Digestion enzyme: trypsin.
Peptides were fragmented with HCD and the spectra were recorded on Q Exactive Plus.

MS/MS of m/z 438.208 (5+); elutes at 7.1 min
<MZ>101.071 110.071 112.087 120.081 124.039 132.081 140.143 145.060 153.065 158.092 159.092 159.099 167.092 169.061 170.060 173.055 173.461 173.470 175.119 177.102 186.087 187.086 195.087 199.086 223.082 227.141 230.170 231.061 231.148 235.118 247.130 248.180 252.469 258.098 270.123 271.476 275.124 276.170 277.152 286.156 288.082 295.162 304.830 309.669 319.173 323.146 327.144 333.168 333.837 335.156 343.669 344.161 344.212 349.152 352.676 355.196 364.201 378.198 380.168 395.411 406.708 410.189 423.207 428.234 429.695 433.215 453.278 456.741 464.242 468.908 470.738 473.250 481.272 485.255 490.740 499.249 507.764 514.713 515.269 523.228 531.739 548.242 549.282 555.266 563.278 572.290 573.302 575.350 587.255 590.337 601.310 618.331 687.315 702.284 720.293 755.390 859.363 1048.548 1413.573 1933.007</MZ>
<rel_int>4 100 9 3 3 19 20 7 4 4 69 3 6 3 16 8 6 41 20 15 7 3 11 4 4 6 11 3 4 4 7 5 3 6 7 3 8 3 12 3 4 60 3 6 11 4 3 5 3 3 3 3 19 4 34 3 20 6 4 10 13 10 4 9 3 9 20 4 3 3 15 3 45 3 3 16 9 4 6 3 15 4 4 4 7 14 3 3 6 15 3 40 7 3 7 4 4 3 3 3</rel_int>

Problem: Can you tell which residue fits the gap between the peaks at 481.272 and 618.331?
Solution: Subtraction gives 137.059, which matches the residue mass of histidine (H) (137.059).

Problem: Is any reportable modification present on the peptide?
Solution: Yes, the peptide is modified: a TMT 6/10/11-plex tag on the N-terminus.

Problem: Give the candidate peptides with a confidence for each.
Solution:
1) (+229.16)-NHHHGQGQWGDDGSNRR [very strong]

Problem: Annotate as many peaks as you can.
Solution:
175.12 y1
295.16 y5^2
352.68 y6^2
410.19 y7^2
531.74 y9^2
344.21 b1
481.27 b2
618.33 b3
309.67 b3^2
755.39 b4
378.20 b4^2
252.47 b4^3
406.71 b5^2
271.48 b5^3
470.74 b6^2
499.25 b7^2
333.17 b7^3
563.28 b8^2
158.09 y1-17
428.23 y3-17
515.27 y4-17
572.29 y5-17
286.16 y5-18^2
687.32 y6-17
343.67 y6-18^2
344.16 y6-17^2
859.36 y8-17
429.70 y8-18^2
523.23 y9-17^2
587.26 y10-17^2
464.24 b2-17
601.31 b3-17
490.74 b7-17^2
453.28 a2
590.34 a3
145.06 int GS
167.09 int HG-28
173.06 int GD
186.09 int GQ
195.09 int HG
231.06 int DD
247.13 int HH-28
275.12 int HH
288.08 int GDD
323.15 int HGQ
380.17 int HGQG
101.07 imm. Q
110.07 imm. H
112.09 imm. R-17
159.09 imm. W
230.17 whole tag

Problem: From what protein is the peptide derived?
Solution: von willebrand factor (VWF) type A domain-containing protein (CTHT_0026150, G0S6B4, Chaetomium thermophilum), residues 467 to 483.